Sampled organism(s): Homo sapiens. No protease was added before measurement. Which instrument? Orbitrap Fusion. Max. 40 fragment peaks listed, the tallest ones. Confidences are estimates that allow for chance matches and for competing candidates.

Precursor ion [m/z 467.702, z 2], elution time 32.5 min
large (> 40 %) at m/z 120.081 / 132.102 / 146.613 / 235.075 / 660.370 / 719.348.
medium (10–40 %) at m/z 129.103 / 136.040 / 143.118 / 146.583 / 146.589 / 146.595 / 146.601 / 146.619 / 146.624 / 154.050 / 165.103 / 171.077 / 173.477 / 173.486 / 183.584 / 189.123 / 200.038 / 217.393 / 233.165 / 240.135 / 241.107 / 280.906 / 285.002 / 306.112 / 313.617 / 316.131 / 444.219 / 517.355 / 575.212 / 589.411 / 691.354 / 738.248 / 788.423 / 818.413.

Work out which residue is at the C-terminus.
Leucine or isoleucine (L/I)

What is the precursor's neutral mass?
Mass (neutral) 933.389 Da, computed as (m/z − 1.00728) × 2.

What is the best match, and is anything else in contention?
SM[+15.9949]APDGNGGL, confident, 99%

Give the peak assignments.
132.102 = y1 +L; 189.123 = y2 +G; 235.075 = b2 +SM[+15.9949]; 306.112 = b3 +A; 575.212 = b6 +PDG; 171.077 = b2-CH4SO